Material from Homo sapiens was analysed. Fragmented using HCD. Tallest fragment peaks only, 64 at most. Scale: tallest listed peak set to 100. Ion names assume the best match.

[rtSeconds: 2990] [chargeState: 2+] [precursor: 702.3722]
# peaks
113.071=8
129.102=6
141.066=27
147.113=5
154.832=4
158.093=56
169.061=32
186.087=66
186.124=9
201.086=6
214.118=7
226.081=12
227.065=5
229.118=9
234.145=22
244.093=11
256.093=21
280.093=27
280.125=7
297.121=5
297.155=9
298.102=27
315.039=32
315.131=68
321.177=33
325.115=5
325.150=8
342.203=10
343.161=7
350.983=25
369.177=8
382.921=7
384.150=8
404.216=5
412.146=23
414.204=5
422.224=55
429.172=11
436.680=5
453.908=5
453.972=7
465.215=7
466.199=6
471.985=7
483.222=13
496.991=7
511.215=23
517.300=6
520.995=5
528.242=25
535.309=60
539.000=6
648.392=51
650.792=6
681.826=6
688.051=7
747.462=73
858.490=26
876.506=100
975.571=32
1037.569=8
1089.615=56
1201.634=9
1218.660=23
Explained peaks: 147.113 y1+ +K; 234.145 y2+ +S; 321.177 y3+ +S; 422.224 y4+ +T; 535.309 y5+ +L; 648.392 y6+ +I; 747.462 y7+ +V; 876.506 y8+ +E; 975.571 y9+ +V; 1089.615 y10+ +N; 1218.660 y11+ +E; 186.087 b2+ +NA; 315.131 b3+ +E; 429.172 b4+ +N; 528.242 b5+ +V; 129.102 y1-H2O+; 404.216 y4-H2O+; 517.300 y5-H2O+; 858.490 y8-H2O+; 1201.634 y11-NH3+; 169.061 b2-NH3+; 297.121 b3-H2O+; 298.102 b3-NH3+; 412.146 b4-NH3+; 511.215 b5-NH3+; 158.093 a2+; 186.124 internal NV-CO; 201.086 internal AE; 214.118 internal NV; 226.081 internal EN-H2O; 229.118 internal VE; 244.093 internal EN; 325.150 internal ENV-H2O; 342.203 internal EVI; 343.161 internal ENV
Peptide candidates:
  NAENVEVILTSSK (prob. 99%)
PTMs: none; Molecular formula: C59H102N16O23; Error: -0.4 ppm; Matched intensity: 77%; Backbone bonds with an ion: 11 of 12; Neutral mass: 1402.730 Da; Stretches of unproven order: N1-A2